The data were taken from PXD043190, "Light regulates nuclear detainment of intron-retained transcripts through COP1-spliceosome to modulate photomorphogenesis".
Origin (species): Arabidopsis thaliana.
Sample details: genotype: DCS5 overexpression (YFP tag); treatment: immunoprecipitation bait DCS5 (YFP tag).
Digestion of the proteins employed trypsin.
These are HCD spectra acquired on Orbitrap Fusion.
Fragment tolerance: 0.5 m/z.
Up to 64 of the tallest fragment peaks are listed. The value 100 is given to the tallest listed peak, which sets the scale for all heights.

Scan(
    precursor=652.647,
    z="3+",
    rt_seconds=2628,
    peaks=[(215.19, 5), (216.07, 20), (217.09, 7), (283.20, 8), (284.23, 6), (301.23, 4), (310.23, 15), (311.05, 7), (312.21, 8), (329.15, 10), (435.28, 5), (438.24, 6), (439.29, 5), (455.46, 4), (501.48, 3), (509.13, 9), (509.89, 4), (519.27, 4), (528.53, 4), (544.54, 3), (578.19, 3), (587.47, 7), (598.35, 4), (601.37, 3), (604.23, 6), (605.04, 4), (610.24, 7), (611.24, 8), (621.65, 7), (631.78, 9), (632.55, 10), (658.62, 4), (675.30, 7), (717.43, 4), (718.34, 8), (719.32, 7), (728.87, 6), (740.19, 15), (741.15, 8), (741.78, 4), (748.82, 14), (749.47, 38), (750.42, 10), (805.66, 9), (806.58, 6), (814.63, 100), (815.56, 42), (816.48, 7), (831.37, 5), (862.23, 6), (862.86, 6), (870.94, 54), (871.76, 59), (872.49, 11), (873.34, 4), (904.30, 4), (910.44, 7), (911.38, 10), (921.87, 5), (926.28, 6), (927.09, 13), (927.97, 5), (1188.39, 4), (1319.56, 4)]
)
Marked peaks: 216.07: b2; 301.23: a3; 310.23: y2; 312.21: b3-NH3; 329.15: b3; 438.24: y4; 509.13: y5; 610.24: y6; 675.30: y13^2; 748.82: y14^2; 805.66: y15-H2O^2 or y15-NH3^2; 814.63: y15^2; 870.94: y16^2; 910.44: y9
Sequence: NTLMFRPADGNETAGAYK [0.99]
Elemental formula: C84H130N24O28S
Intensity explained: 39%
Cleavages seen: 9 of 17
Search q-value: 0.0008
Residues the ladder does not order: N1-T2, R6-D9, G10-E12, G15-A16, Y17-K18